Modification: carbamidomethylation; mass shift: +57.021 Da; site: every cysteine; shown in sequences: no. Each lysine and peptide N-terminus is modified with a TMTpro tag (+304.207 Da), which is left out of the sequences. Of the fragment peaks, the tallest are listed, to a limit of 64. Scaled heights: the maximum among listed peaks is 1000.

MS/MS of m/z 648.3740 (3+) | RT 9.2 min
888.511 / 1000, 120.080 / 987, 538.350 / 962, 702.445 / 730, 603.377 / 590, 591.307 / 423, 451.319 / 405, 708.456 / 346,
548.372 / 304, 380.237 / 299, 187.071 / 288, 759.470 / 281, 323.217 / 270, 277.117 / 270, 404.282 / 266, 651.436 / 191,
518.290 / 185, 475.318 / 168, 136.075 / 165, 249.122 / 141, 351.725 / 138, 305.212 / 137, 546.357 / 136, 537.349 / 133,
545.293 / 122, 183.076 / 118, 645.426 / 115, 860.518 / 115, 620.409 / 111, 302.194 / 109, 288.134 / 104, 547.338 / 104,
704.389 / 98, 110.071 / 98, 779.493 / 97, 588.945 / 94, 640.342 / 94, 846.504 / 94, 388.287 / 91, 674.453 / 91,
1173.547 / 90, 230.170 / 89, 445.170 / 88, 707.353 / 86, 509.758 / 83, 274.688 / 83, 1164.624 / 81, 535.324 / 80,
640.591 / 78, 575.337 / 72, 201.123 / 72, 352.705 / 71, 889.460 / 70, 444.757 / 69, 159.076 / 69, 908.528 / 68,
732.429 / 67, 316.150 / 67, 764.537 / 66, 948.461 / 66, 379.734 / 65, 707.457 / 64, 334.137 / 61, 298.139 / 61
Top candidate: VAAGVGEFEAGISK
P(correct): 99%
Molecular formula: C75[13C]14H145N17[15N]4O26; Bonds covered: 13 of 13; Cleavage: one end was not made by the enzyme
Ion assignments: 120.080 is imm(F) | 159.076 is internal GE-CO | 187.071 is internal GE | 201.123 is internal IS | 249.122 is internal EF-CO | 277.117 is internal EF | 305.212 is cleaved tag | 334.137 is internal GEF | 404.282 is b1 | 451.319 is y1 | 475.318 is b2 | 538.350 is y2 | 546.357 is b3 | 603.377 is b4 | 651.436 is y3 | 674.453 is a5 | 702.445 is b5 | 708.456 is y4 | 759.470 is b6 | 779.493 is y5 | 860.518 is a7 | 888.511 is b7 | 908.528 is y6 | 1164.624 is b9

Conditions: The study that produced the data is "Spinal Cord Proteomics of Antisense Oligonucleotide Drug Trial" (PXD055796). The material is from Homo sapiens. Recorded for this sample: run type: fraction series; material: spinal cord tissue; extract: high-pH reversed-phase peptide fraction; fraction: 86. Digest: trypsin. Mass spectrometer Orbitrap Astral, fragmentation HCD.